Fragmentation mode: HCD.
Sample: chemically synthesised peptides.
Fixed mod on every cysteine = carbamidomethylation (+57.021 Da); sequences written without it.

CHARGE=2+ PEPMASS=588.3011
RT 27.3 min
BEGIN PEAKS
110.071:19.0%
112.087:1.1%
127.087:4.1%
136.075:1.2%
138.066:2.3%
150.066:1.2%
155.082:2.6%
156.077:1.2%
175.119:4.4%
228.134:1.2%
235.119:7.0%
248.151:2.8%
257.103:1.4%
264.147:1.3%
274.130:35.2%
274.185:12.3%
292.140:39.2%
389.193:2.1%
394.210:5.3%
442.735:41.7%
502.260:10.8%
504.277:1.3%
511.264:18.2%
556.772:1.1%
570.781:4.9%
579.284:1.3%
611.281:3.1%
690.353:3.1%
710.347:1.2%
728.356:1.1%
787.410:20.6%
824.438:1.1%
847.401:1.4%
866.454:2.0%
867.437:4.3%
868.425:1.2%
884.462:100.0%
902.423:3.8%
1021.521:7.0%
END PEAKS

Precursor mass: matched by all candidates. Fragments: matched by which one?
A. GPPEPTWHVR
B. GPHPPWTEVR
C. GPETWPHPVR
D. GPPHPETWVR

Option B: GPHPPWTEVR. The b and y ions that match come to 7 for A, 14 for B, 6 for C and 10 for D.

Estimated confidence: 0.99
Fragment ions: 175.119 -> y1, 274.185 -> y2, 504.277 -> y4, 690.353 -> y5, 787.410 -> y6, 394.210 -> y6++, 884.462 -> y7, 442.735 -> y7++, 1021.521 -> y8, 511.264 -> y8++, 155.082 -> b2, 292.140 -> b3, 389.193 -> b4, 902.423 -> b8, 866.454 -> y7-H2O, 867.437 -> y7-NH3, 502.260 -> y8-H2O++, 274.130 -> b3-H2O, 127.087 -> a2, 264.147 -> a3, 235.119 -> internal-PH, 611.281 -> internal-PPWTE, 710.347 -> internal-PPWTEV, 110.071 -> immonium H, 112.087 -> immonium R-NH3